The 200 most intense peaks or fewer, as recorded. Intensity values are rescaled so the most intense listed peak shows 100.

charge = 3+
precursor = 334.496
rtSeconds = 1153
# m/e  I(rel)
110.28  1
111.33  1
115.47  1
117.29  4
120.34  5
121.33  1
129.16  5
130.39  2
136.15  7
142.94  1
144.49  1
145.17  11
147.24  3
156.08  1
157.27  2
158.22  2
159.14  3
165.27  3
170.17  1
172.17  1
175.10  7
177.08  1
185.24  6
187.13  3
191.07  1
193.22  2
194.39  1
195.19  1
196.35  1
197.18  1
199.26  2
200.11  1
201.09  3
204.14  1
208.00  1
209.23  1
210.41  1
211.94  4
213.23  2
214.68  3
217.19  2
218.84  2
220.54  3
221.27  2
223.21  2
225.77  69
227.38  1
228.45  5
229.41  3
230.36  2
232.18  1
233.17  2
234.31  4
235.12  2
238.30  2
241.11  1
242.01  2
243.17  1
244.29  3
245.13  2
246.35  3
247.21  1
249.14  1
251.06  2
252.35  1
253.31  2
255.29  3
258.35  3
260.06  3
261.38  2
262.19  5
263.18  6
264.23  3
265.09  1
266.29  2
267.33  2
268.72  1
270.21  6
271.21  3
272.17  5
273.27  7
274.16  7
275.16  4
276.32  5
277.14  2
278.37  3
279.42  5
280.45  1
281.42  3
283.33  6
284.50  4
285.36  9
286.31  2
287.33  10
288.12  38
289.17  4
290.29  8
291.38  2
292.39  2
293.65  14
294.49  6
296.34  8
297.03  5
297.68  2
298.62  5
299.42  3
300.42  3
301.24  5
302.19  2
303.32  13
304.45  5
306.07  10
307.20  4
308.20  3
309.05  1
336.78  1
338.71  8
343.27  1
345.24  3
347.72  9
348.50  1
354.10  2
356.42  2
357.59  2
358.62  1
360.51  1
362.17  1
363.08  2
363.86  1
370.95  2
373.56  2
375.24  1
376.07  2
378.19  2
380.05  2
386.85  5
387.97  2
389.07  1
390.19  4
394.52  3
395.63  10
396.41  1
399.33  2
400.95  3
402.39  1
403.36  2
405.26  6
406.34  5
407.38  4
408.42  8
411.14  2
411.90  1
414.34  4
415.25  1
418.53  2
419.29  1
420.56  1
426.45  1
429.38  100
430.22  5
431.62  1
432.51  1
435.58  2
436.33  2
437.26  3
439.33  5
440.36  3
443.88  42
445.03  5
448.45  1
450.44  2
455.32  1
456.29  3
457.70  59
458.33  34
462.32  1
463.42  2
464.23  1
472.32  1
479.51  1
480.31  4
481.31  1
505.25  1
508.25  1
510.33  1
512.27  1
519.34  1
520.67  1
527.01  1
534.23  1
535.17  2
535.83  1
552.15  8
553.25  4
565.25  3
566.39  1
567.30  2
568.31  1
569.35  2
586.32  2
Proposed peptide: SGYEDFKR (very strong, 99%)
Calculated mass: 1000.4614 Da; Intensity explained: 33%; Cleavages seen: 6 of 7; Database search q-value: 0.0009
Interpreted peaks: 136.15 immonium Y, 145.17 b2, 225.77 y3++, 285.36 y2-H2O, 290.29 b3-H2O, 303.32 y2, 338.71 y5-H2O++, 347.72 y5++, 429.38 y6++, 437.26 b4, 457.70 y7++

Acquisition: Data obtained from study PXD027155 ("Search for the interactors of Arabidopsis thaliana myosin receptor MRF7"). Sample from Arabidopsis thaliana. Sample conditions: strain: Col-0; material: whole seedlings; genotype: wild type; treatment: GFP-Trap pull-down; time: 2 weeks; medium: half-strength MS agar; extract: GFP-Trap co-immunoprecipitate, in-gel trypsin digest. For digestion, trypsin was used. Instrument: LTQ Orbitrap Velos, CID. Fragment tolerance: 0.5 m/z.